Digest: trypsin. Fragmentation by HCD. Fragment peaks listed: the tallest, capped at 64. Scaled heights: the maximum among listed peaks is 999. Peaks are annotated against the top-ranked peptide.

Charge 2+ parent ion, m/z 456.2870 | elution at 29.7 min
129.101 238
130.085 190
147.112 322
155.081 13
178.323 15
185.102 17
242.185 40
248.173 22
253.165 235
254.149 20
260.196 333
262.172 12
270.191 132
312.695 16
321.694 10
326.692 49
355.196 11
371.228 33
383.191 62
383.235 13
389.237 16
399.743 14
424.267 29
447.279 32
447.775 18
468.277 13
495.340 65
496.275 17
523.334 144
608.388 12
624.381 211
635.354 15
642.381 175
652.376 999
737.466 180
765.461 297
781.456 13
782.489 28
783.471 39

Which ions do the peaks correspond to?
147.112: y1 +K
260.196: y2 +L
389.237: y3 +E
642.381: y6 +PGV
321.694: y6(2+)
399.743: y7(2+) +R
270.191: b2 +IR
424.267: b4 +PG
523.334: b5 +V
262.172: b5(2+)
652.376: b6 +E
326.692: b6(2+)
765.461: b7 +L
383.235: b7(2+)
129.101: y1-H2O
130.085: y1-NH3
242.185: y2-H2O
371.228: y3-H2O
781.456: y7-NH3
253.165: b2-NH3
635.354: b6-NH3
495.340: a5
624.381: a6
737.466: a7
447.279: precursor-H2O(2+)
447.775: precursor-NH3(2+)
155.081: PG internal
254.149: PGV internal
383.191: PGVE internal
496.275: PGVEL internal

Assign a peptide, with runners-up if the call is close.
IRPGVELK (very strong)

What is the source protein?
methionine--tRNA ligase (FGENESH: predicted gene_3.344, A0A0K3CBL9, Rhodotorula toruloides), residues 17 to 24; number of other genes with the same peptide: 2.

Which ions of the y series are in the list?
y1, y2, y3, y6 and y7.

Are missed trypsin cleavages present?
None.

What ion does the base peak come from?
The ion b6 gives the peak at m/z 652.376; it corresponds to the first 6 residues (IRPGVE), charge 1+.